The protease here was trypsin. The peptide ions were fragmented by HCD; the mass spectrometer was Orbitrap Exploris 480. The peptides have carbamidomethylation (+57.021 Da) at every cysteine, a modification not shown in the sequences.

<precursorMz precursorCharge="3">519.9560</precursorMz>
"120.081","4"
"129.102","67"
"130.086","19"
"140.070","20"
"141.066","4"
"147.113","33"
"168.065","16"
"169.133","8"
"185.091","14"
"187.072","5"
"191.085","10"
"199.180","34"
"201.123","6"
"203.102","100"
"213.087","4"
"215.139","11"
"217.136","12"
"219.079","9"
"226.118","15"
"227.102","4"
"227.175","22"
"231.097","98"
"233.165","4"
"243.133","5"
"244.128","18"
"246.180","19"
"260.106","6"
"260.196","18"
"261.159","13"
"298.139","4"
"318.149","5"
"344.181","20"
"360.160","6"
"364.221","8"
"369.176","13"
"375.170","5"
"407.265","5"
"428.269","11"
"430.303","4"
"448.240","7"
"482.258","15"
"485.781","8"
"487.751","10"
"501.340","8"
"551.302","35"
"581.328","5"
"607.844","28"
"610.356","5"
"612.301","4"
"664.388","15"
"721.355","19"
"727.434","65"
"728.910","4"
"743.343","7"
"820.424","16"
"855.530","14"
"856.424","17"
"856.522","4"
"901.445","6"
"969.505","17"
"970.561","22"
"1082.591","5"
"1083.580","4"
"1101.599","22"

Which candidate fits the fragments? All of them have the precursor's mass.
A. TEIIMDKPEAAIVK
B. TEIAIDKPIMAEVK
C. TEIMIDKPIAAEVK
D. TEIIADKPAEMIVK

A. Matching the b and y ions to the spectrum gives 17 for A, 7 for B, 13 for C and 9 for D.

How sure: almost certain, 99%
Annotation: 129.102 -> y1-18; 130.086 -> y1-17; 147.113 -> y1; 199.180 -> internal II-28; 203.102 -> a2; 213.087 -> b2-18; 215.139 -> internal EI-28; 227.102 -> internal PE; 227.175 -> internal II; 231.097 -> b2; 243.133 -> internal EI; 244.128 -> internal DK; 246.180 -> y2; 298.139 -> internal PEA; 344.181 -> b3; 360.160 -> internal IMD; 364.221 -> y7^2+; 369.176 -> internal PEAA; 375.170 -> internal MDK; 428.269 -> y8^2+; 430.303 -> y4; 482.258 -> internal PEAAI; 485.781 -> y9^2+; 501.340 -> y5; 551.302 -> y10^2+; 581.328 -> internal PEAAIV; 607.844 -> y11^2+; 664.388 -> y12^2+; 727.434 -> y7; 728.910 -> y13^2+; 855.530 -> y8; 970.561 -> y9; 1083.580 -> y10-18; 1101.599 -> y10